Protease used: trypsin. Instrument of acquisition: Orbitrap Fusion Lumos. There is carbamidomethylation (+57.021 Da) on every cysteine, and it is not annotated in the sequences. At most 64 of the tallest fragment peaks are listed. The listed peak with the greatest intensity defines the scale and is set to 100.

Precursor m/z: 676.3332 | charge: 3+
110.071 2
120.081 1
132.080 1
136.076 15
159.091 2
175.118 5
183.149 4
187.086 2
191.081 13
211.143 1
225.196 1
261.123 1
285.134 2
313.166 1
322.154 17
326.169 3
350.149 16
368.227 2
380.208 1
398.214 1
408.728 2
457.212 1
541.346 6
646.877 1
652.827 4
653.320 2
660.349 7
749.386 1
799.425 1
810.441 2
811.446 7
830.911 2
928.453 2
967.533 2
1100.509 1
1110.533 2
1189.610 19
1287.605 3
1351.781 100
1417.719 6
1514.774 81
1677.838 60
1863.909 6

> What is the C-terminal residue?
Arginine (R).

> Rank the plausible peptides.
1. YWYPIDMLERPPAGYR 99%

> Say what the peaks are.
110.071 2 unassigned
120.081 1 unassigned
132.080 1 unassigned
136.076 15 immonium Y
159.091 2 immonium W
175.118 5 y1
183.149 4 internal PI-CO
187.086 2 unassigned
191.081 13 unassigned
211.143 1 internal PI
225.196 1 unassigned
261.123 1 internal YP
285.134 2 unassigned
313.166 1 unassigned
322.154 17 a2
326.169 3 internal PID
350.149 16 b2
368.227 2 unassigned
380.208 1 unassigned
398.214 1 unassigned
408.728 2 y7++
457.212 1 internal PIDM
541.346 6 unassigned
646.877 1 unassigned
652.827 4 y11++
653.320 2 unassigned
660.349 7 y6
749.386 1 y13-NH3++
799.425 1 y7-NH3
810.441 2 unassigned
811.446 7 unassigned
830.911 2 y14-NH3++
928.453 2 y8-NH3
967.533 2 unassigned
1100.509 1 unassigned
1110.533 2 unassigned
1189.610 19 y10
1287.605 3 y11-NH3
1351.781 100 unassigned
1417.719 6 y12
1514.774 81 y13
1677.838 60 y14
1863.909 6 y15

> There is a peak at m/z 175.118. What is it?
m/z 175.118 is assigned as y1, that is, the last residue (R), charge 1+.

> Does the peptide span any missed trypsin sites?
No site was missed.

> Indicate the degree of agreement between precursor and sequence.
The calculated m/z comes out at 676.3330, for an error of +0.3 ppm.